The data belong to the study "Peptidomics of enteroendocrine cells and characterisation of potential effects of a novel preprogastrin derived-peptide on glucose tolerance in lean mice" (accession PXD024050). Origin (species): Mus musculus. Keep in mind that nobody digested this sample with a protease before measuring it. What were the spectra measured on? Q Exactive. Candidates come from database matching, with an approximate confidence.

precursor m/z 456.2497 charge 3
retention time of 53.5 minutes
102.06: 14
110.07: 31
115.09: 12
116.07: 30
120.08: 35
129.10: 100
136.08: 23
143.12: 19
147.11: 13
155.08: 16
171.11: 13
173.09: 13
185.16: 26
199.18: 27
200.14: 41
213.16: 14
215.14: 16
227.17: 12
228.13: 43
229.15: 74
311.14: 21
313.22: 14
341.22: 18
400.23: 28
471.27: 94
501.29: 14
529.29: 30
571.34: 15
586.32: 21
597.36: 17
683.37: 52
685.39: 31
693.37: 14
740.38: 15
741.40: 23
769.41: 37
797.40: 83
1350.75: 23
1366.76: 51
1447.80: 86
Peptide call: GARPFPGGGVAARPG (99%)
Bonds covered: 7 of 14; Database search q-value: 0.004; Order taken from the database: G1-F5, A12-R13, P14-G15
Peak labels:
173.09: y2
400.23: y4
471.27: y5
741.40: y9
529.29: b5
740.38: b8
797.40: b9
155.08: y2-H2O
501.29: a5
769.41: a9
228.13: internal GVA
120.08: immonium F